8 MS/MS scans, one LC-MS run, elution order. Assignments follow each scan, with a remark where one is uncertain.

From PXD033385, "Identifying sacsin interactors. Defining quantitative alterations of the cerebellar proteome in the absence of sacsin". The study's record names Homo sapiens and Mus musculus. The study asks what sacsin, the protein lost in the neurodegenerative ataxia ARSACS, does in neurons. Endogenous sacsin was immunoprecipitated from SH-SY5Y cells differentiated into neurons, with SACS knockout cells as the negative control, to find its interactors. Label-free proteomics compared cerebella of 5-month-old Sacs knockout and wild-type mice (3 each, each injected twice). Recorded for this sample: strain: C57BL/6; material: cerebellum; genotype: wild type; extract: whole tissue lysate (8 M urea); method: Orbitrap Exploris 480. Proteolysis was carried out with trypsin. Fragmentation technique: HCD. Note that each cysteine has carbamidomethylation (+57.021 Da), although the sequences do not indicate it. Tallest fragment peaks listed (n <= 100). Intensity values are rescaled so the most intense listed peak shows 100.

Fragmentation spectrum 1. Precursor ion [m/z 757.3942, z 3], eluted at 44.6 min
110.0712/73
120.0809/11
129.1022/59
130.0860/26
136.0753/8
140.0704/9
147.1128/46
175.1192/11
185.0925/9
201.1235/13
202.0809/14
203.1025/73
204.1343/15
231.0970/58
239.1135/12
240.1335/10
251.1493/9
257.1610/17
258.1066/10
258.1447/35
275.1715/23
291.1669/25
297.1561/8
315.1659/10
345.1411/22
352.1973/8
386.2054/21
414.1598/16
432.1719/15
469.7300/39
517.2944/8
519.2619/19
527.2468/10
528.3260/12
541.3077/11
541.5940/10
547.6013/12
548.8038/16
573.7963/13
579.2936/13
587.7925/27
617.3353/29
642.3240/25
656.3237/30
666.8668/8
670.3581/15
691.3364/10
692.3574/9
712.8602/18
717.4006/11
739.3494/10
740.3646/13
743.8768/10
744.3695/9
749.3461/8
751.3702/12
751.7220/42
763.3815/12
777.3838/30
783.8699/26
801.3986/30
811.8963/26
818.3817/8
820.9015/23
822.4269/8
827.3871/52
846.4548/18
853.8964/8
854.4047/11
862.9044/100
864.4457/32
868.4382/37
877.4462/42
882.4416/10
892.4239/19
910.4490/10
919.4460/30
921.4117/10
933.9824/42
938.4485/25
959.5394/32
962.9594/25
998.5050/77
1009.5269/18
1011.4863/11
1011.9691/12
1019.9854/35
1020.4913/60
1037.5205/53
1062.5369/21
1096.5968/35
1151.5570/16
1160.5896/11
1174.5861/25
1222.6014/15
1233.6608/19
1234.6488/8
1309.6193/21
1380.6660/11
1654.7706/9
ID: RLAEAEMHVHHLESLLEQK - high
Calculated monoisotopic mass: 2269.1637 Da; Matched intensity: 54%; Backbone bonds with an ion: 14 of 18; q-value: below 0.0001
Interpreted peaks: immonium H 110.0712, y1-H2O 129.1022, y1-NH3 130.0860, y1 147.1128, internal SL 201.1235, internal HL 251.1493, y2-H2O 257.1610, internal EQ 258.1066, y2-NH3 258.1447, y2 275.1715, y3-H2O 386.2054, b8^2 469.7300, y4 517.2944, b9^2 519.2619, b5 541.3077, y9^2 548.8038, b10^2 587.7925, y10^2 617.3353, b11^2 656.3237, y11^2 666.8668, b6 670.3581, b12^2 712.8602, p-NH3^3 751.7220, b13^2 777.3838, b7 801.3986, b14-H2O^2 811.8963, b14^2 820.9015, y7 846.4548, b15-H2O^2 868.4382, b15^2 877.4462, b8-NH3 921.4117, b16^2 933.9824, b8 938.4485, y8 959.5394, b17^2 998.5050, a9 1009.5269, b9-NH3 1020.4913, b9 1037.5205, b18^2 1062.5369, y9 1096.5968, b10 1174.5861, y10 1233.6608

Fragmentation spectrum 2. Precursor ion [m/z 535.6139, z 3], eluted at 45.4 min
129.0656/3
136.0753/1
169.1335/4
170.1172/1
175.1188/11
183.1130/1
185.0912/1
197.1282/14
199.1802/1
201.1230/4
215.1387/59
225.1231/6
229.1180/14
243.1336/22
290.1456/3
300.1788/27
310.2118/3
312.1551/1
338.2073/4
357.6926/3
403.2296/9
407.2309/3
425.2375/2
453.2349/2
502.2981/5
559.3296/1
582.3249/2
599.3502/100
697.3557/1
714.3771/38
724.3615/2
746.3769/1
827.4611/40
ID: QFLEVELDQAREK - low; or LSRAVEETCREVR - very low
Different peptides fit this precursor.
Interpreted peaks for the leading candidate: b6 746.3769

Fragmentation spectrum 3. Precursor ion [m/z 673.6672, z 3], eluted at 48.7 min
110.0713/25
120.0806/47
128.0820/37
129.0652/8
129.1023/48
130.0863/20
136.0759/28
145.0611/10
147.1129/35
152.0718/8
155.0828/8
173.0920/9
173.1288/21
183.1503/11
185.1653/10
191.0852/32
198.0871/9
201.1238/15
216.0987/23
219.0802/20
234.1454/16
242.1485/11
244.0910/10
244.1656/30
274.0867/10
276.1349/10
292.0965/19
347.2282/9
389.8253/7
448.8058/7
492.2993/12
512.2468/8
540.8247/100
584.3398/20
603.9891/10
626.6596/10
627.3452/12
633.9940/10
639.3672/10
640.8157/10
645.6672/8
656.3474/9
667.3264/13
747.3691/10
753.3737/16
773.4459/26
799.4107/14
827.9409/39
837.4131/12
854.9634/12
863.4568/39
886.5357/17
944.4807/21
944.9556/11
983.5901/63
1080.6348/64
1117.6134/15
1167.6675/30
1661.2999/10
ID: MSQDDFQSPPIVELREK - high
Calculated monoisotopic mass: 2017.9779 Da; Matched intensity: 52%; Backbone bonds with an ion: 8 of 16; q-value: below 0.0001
Interpreted peaks: immonium F 120.0806, y1-H2O 129.1023, y1-NH3 130.0863, y1 147.1129, a2 191.0852, internal SQ-H2O 198.0871, internal SQ 216.0987, b2 219.0802, internal QD 244.0910, internal FQ 276.1349, y8^2 492.2993, y9^2 540.8247, y10^2 584.3398, y11-H2O^2 639.3672, y6 773.4459, y7 886.5357, y16^2 944.4807, y8 983.5901, y9 1080.6348, y10 1167.6675

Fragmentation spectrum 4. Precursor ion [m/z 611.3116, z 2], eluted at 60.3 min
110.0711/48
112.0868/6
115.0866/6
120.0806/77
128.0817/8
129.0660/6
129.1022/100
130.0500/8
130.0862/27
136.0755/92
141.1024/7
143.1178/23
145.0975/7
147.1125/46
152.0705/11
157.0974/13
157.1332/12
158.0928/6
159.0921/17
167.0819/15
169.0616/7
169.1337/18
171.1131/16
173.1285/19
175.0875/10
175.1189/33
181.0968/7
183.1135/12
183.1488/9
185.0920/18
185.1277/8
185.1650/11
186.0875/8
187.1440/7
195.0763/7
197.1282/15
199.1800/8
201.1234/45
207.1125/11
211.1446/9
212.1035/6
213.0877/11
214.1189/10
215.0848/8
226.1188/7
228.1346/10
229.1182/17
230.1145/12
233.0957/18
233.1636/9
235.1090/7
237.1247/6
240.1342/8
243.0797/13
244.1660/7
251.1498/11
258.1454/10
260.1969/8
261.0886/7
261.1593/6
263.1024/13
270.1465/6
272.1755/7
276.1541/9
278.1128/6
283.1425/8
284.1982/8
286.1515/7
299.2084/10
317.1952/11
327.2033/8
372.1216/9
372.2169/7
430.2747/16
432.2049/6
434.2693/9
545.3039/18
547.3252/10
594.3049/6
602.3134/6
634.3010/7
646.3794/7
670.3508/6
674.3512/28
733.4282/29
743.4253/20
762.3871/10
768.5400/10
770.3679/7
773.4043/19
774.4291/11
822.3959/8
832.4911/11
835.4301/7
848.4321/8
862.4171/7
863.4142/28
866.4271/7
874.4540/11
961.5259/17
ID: EMEVWISSLK - high
Calculated monoisotopic mass: 1220.6111 Da; Matched intensity: 23%; Backbone bonds with an ion: 6 of 9; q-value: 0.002
Interpreted peaks: y1-H2O 129.1022, y1-NH3 130.0862, y1 147.1125, immonium W 159.0921, a2 233.0957, b2-H2O 243.0797, y2 260.1969, b2 261.0886, b3-H2O 372.1216, y4 434.2693, p-H2O^2 602.3134, y6 733.4282, b6-H2O 770.3679, y7 832.4911, y8 961.5259

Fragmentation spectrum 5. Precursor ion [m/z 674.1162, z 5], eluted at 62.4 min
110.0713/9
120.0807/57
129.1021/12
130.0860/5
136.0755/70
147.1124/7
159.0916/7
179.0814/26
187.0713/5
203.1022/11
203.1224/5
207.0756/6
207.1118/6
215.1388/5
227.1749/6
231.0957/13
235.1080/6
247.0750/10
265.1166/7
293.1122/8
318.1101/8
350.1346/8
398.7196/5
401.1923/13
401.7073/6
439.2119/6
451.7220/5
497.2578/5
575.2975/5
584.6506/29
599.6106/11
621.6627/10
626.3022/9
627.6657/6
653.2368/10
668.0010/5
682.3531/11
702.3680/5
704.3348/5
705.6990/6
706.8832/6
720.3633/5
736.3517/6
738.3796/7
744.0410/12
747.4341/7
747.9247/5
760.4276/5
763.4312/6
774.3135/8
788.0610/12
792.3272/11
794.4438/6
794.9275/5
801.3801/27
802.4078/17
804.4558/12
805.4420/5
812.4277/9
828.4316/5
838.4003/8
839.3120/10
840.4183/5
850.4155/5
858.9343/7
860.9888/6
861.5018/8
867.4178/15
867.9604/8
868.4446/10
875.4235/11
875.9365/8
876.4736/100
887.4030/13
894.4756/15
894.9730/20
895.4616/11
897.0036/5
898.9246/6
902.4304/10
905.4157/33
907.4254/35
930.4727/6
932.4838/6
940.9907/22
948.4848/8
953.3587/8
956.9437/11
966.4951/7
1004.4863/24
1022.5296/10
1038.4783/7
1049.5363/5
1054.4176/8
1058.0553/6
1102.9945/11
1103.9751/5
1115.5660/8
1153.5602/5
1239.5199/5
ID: IDKTDYMVGSYGPRAEEYEFLTPMEEAPK - fairly high
Calculated monoisotopic mass: 3365.5472 Da; Matched intensity: 22%; Backbone bonds with an ion: 8 of 28; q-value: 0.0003
Interpreted peaks: immonium F 120.0807, y1-H2O 129.1021, y1-NH3 130.0860, immonium Y 136.0755, y1 147.1124, y7^2 401.1923, y8^2 451.7220, y6 704.3348, b6 736.3517, y7 801.3801, y8 902.4304, b17^2 956.9437, b18^2 1038.4783, b19^2 1102.9945
Looks chimeric with: FFDHSGTLVMDAYEPEISRLHDSLATERK, 5+, precursor 673.73. Ions: b7 792.3272, y7 804.4558, b8 905.4157, b9 1004.4863

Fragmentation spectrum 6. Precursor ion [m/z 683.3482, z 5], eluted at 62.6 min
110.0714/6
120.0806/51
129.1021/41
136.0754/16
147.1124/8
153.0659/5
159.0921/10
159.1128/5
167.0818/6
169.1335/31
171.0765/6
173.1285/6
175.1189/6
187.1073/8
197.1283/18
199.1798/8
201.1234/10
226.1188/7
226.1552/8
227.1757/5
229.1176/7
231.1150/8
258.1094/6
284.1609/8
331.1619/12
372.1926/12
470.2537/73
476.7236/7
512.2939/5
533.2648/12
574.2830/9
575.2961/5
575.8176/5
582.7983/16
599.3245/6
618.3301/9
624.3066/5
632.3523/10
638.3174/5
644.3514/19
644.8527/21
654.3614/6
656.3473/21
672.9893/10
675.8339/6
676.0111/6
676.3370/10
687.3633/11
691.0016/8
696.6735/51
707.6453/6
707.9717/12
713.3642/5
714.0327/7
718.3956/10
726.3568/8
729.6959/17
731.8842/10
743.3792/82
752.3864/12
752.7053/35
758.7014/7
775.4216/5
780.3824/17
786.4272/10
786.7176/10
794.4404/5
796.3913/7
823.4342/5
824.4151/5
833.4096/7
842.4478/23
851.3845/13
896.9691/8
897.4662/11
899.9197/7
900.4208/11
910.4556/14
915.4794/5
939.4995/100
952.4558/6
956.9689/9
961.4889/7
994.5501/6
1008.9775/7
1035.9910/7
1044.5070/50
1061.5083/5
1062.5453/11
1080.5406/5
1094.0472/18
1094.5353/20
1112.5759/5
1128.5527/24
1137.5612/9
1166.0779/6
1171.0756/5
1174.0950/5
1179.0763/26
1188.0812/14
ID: WTNHRGAEIVADTFRDFAVSTVPVSGSSHLR - high
Calculated monoisotopic mass: 3411.7072 Da; Matched intensity: 58%; Backbone bonds with an ion: 17 of 30; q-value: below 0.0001
Interpreted peaks: immonium H 110.0714, immonium F 120.0806, immonium W 159.0921, internal VS-CO 159.1128, internal VP-CO 169.1335, internal TV-CO 173.1285, y1 175.1189, internal VS 187.1073, internal VP 197.1283, internal TV 201.1234, internal GAE 258.1094, internal PVS 284.1609, internal VSGS 331.1619, y7^2 372.1926, y9^2 470.2537, b8^2 476.7236, y4 512.2939, b9^2 533.2648, b10-NH3^2 574.2830, b10^2 582.7983, y5 599.3245, y13-H2O^2 654.3614, y6 656.3473, b17^3 672.9893, b12^2 675.8339, b18^3 696.6735, b13^2 726.3568, b19^3 729.6959, y7 743.3792, b20^3 758.7014, y8 842.4478, y9 939.4995, b18-NH3^2 1035.9910, b18^2 1044.5070, y20-H2O^2 1080.5406, b19^2 1094.0472, b20-H2O^2 1128.5527, b20^2 1137.5612, b21-H2O^2 1179.0763, b21^2 1188.0812

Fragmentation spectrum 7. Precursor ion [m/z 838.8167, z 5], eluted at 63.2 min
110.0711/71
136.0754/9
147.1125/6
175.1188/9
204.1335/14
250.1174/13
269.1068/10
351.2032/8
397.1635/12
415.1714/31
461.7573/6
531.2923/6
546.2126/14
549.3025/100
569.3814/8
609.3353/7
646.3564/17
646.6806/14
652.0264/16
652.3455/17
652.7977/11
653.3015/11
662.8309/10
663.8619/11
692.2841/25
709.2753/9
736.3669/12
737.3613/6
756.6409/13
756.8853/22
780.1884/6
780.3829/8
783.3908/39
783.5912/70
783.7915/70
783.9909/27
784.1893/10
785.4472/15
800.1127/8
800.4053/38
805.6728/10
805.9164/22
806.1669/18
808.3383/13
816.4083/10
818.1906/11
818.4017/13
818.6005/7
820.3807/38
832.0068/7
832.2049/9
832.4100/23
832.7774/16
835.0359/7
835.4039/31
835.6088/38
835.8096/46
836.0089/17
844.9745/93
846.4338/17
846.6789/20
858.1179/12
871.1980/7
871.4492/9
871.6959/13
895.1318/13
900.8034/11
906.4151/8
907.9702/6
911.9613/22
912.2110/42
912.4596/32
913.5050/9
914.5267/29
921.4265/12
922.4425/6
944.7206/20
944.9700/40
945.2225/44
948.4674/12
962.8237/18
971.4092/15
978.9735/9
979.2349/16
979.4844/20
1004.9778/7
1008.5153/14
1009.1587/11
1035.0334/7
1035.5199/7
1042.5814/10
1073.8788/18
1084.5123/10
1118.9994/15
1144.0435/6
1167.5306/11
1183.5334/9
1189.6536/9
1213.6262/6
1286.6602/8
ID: NYHMYVYPVHWQFNELDQHPADRILTHSELAPLR - high
Calculated monoisotopic mass: 4189.0381 Da; Matched intensity: 45%; Backbone bonds with an ion: 19 of 33; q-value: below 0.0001
Interpreted peaks: immonium H 110.0711, immonium Y 136.0754, y1 175.1188, a2 250.1174, b3-H2O 397.1635, b3 415.1714, y8^2 461.7573, y14^3 531.2923, b4 546.2126, y5 569.3814, y16^3 609.3353, y17^3 652.0264, b10^2 652.7977, b10^2 isotope 653.3015, b5 709.2753, y32^5 783.3908, y32^5 isotope 783.5912, y32^5 2nd isotope 783.7915, y32^5 3rd isotope 783.9909, y7 785.4472, b6 808.3383, p-NH3^5 835.4039, p-NH3^5 isotope 835.6088, p-NH3^5 2nd isotope 835.8096, p-NH3^5 3rd isotope 836.0089, y15^2 844.9745, y22^3 858.1179, y23^3 900.8034, y16^2 913.5050, y24^3 962.8237, b7 971.4092, y25^3 1008.5153, y18^2 1035.0334, y27^3 1073.8788, b17^2 1118.9994, b9 1167.5306, y22^2 1286.6602

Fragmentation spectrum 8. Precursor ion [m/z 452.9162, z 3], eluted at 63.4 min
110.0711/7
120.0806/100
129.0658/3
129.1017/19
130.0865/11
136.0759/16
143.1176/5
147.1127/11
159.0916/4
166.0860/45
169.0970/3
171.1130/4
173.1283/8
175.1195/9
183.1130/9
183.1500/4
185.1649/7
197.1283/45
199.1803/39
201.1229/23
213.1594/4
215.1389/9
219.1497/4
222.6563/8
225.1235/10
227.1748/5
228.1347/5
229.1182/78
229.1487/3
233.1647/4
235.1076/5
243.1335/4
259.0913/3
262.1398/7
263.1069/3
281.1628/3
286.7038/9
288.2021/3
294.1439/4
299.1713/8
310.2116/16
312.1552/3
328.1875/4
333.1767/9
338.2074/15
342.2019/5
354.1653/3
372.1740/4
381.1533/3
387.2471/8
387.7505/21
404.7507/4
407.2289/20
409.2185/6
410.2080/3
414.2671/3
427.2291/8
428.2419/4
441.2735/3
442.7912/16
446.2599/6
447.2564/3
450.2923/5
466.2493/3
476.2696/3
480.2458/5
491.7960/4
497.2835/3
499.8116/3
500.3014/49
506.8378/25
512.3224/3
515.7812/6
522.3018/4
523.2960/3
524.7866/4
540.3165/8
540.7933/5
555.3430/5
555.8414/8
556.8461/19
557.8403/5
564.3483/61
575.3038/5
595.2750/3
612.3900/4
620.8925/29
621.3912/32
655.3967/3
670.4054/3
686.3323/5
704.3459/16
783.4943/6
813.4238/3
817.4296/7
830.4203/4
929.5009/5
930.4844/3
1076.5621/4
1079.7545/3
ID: QAVQILEELADK - fairly high
Calculated monoisotopic mass: 1355.7296 Da; Matched intensity: 13%; Backbone bonds with an ion: 9 of 11; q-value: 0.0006
Interpreted peaks: y1-H2O 129.1017, y1-NH3 130.0865, y1 147.1127, y2 262.1398, b3-H2O 281.1628, b3 299.1713, y3 333.1767, y7^2 409.2185, b4-NH3 410.2080, b4 427.2291, y4 446.2599, a5 512.3224, b5-H2O 522.3018, b5 540.3165, y5 575.3038, y6-H2O 686.3323, y6 704.3459, y7 817.4296